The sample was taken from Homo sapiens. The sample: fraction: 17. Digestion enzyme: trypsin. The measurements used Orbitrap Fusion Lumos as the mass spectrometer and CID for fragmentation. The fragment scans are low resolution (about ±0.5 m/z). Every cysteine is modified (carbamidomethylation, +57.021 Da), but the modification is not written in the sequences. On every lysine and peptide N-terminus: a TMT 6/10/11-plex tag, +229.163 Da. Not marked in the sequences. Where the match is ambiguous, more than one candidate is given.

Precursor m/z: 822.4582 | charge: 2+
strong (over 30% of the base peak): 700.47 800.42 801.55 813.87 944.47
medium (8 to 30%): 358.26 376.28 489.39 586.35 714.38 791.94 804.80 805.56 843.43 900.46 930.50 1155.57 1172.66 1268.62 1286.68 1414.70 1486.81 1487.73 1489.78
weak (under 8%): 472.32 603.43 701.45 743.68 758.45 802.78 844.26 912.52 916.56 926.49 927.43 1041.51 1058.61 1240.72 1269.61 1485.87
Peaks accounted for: 376.28 (y1 +K) | 489.39 (y2 +L) | 603.43 (y3 +N) | 700.47 (y4 +P) | 801.55 (y5 +T) | 930.50 (y6 +E) | 1058.61 (y7 +Q) | 1172.66 (y8 +N) | 1286.68 (y9 +N) | 358.26 (b1 +Q) | 586.35 (b3 +NN) | 714.38 (b4 +Q) | 843.43 (b5 +E) | 944.47 (b6 +T) | 1041.51 (b7 +P) | 1155.57 (b8 +N) | 1268.62 (b9 +L) | 912.52 (y6-H2O) | 926.49 (b6-H2O) | 927.43 (b6-NH3) | 916.56 (a6) | 1240.72 (a9) | 813.87 (parent-H2O(2+)) | 701.45 (y4 iso1) | 844.26 (b5 iso1)
Putative peptide: QNNQETPNLK
Confidence in the match: high
Competing matches: none
Calculated mass: 1642.9044 Da
Intensity explained: 76%
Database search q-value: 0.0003
Protein: Polypeptide N-acetylgalactosaminyltransferase 14 (GALNT14, Q96FL9)
Measured neutral mass: 1642.902 Da
Residues the ladder does not order: none